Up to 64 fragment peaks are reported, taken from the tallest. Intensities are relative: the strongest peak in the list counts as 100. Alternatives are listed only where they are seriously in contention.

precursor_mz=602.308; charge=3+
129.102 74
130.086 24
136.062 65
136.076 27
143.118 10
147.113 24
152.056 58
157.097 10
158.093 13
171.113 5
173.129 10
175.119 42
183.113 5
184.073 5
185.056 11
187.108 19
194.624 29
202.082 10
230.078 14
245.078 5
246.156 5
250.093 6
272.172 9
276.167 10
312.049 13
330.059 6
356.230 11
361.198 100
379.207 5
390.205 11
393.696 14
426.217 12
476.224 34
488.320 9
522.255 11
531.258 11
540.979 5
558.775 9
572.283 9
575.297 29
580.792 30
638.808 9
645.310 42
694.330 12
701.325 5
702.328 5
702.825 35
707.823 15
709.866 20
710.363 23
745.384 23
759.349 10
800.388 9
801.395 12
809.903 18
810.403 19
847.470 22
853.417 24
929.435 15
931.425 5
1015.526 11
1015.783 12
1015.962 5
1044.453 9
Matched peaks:
158.093 → y1-17
175.119 → y1
187.108 → b2
276.167 → y2
488.320 → y4
709.866 → y13^2
710.363 → y13^2 iso1
745.384 → y14^2
801.395 → y15-17^2
809.903 → y15^2
810.403 → y15^2 iso1
853.417 → y16^2
ID: VSEASAEVERSGDIVTR
Match confidence: 0.90
Calculated monoisotopic mass: 1803.8963 Da | Cleavages seen: 7 of 16 | Source protein: Methyl-accepting chemotaxis protein (CCNA_02402, A0A0H3CAJ9) | Organism: Caulobacter vibrioides | Order not shown by the fragments: S5-D13, I14-V15

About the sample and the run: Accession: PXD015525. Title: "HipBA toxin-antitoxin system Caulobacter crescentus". The sample material stems from Caulobacter vibrioides NA1000. Conditions of this sample: strain: NA1000; material: cells; genotype: wild type; time: exponential phase; medium: PYE; extract: SCX fraction, IMAC phosphopeptide enrichment. The digesting enzyme was trypsin. The spectra come from Q Exactive, and fragmentation was by HCD.